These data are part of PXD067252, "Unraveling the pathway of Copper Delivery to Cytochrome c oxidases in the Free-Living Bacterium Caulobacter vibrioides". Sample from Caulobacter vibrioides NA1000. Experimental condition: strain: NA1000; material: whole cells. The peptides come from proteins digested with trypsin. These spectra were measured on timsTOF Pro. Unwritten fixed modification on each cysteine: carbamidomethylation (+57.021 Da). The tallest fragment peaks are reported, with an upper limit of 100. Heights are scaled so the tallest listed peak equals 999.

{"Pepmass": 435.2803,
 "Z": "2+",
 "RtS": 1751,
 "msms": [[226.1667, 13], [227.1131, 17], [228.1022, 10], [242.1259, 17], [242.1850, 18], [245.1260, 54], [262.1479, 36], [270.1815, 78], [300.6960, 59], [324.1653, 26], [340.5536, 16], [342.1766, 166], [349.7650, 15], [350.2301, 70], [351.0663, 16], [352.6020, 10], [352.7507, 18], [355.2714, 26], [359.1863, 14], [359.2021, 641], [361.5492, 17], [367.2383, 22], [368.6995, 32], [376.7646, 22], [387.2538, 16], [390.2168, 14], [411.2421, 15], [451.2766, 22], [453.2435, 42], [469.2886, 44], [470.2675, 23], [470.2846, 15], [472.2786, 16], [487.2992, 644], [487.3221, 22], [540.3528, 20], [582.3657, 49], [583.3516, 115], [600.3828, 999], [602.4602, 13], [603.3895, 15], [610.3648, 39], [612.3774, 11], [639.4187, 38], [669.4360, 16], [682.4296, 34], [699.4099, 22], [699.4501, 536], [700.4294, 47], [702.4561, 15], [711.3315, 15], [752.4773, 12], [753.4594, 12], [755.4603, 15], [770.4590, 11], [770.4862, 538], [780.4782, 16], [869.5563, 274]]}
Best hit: VAVIKPSR
How sure: confident
PTMs: none
Elemental formula: C39H72N12O10
Calculated monoisotopic mass: 868.5494 Da
Mass error: -3.9 ppm
Share of listed intensity explained: 85%
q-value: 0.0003
Protein match: Nitrogen regulatory protein P-II (glnC, A0A0H3C637)
Position in protein: 5-12
Protein's organism: Caulobacter vibrioides
Precursor neutral mass: 868.546 Da
Cleavage: one end was not made by the enzyme
Peak annotations: y5 600.3828, y4 487.2992, y3 359.2021, y7 770.4862, y6 699.4501, precursor 869.5563, y3-NH3 342.1766, y5-NH3 583.3516, b3 270.1815, y6++ 350.2301, y5++ 300.6960, y2-NH3 245.1260, y5-H2O 582.3657, y4-H2O 469.2886, y2 262.1479, y6-NH3 682.4296, y4-NH3 470.2675, a3 242.1850, y7-H2O 752.4773, y7-NH3 753.4594